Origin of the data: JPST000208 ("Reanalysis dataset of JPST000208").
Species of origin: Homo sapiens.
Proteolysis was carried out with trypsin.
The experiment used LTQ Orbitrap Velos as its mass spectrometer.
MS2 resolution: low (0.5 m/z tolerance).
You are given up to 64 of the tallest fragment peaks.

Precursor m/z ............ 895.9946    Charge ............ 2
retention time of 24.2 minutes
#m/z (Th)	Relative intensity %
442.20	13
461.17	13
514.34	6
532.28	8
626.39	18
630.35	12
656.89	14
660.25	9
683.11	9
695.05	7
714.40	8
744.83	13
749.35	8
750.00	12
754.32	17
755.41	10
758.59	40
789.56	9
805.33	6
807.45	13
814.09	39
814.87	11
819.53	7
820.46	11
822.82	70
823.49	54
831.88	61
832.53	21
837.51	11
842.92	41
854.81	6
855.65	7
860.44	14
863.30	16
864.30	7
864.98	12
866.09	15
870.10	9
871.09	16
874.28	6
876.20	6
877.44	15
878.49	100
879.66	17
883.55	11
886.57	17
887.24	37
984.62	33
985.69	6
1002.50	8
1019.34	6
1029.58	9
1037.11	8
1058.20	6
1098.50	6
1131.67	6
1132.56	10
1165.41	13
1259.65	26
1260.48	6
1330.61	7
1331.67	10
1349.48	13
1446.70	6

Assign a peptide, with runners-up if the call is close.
{"AVRDALKTEFKANAEK": 0.99}

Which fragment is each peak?
mz,ion
461.17,y4+
532.28,y5+
660.25,y6+
807.45,y7+
1165.41,y10+
1349.48,y12+
860.44,y15++
442.20,b4+
626.39,b6+
754.32,b7+
855.65,b8+
984.62,b9+
1131.67,b10+
1259.65,b11+
1330.61,b12+
758.59,b14++
822.82,b15++
514.34,y5-H2O+
1019.34,y9-H2O+
1331.67,y12-H2O+
1446.70,y13-H2O+
837.51,b8-H2O+
887.24,precursor-H2O++
755.41,b7+ iso1
985.69,b9+ iso1
1260.48,b11+ iso1

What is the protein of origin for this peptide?
ATP synthase F(1) complex subunit epsilon, mitochondrial (ATP5F1E, P56381), residues 22 to 37.

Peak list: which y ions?
y4, y5, y6, y7, y10, y12 and y15.